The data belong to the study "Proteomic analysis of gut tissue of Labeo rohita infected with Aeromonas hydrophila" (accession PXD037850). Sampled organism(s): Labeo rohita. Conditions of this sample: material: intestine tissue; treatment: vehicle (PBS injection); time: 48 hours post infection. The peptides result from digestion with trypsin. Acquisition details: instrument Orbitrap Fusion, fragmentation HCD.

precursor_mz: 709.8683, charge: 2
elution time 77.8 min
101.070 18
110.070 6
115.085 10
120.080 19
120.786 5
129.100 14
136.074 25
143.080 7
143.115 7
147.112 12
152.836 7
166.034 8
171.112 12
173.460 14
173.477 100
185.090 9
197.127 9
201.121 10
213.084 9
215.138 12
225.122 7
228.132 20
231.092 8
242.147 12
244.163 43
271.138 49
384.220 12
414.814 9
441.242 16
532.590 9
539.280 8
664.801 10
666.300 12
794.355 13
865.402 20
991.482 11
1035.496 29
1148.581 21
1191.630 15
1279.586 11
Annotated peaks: 147.112: y1 +K; 244.163: y2 +P; 666.300: y6; 794.355: y7 +Q; 865.402: y8 +A; 1035.496: y10 +GL; 1148.581: y11 +I; 143.080: b1 +(carb)-V; 271.138: b2 +Q; 384.220: b3 +I; 441.242: b4 +G; 129.100: y1-18; 115.085: a1; 143.115: IG-28 internal; 171.112: IG internal; 185.090: DP-28 internal; 213.084: DP internal; 242.147: QI internal; 101.070: imm(Q); 136.074: imm(Y)
Peptide call: (carb)-VQIGLAQYSGDPK - probable, 90%
Formula: C62H99N17O21; Precursor mass error: +1.3 ppm; Intensity explained: 54%; Organism: Labeo rohita